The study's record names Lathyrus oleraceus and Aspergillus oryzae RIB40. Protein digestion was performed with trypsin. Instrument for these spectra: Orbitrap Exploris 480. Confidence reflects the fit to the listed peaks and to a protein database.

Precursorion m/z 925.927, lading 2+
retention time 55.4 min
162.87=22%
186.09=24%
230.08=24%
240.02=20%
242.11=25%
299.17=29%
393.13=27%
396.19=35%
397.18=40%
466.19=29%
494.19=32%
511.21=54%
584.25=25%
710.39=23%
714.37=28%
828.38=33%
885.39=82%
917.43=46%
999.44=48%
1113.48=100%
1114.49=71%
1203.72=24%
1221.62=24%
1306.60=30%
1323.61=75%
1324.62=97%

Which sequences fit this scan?
1. QGLDNPINNGPFC[Carbamidomethyl]NYK	0.99

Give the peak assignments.
y4 at 584.25; y6 at 828.38; y7 at 885.39; y8 at 999.44; y9 at 1113.48; y11 at 1323.61; b2 at 186.09; b3 at 299.17; y11-NH3 at 1306.60; b4-H2O at 396.19; b4-NH3 at 397.18; b5-NH3 at 511.21; internal-DN at 230.08

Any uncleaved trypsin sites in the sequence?
There are none.

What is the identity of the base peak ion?
mz=1113.48; ion=y9; description=the last 9 residues (NNGPFCNYK), charge 1+

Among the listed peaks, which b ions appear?
b2 and b3.

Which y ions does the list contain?
y4, y6, y7, y8, y9 and y11.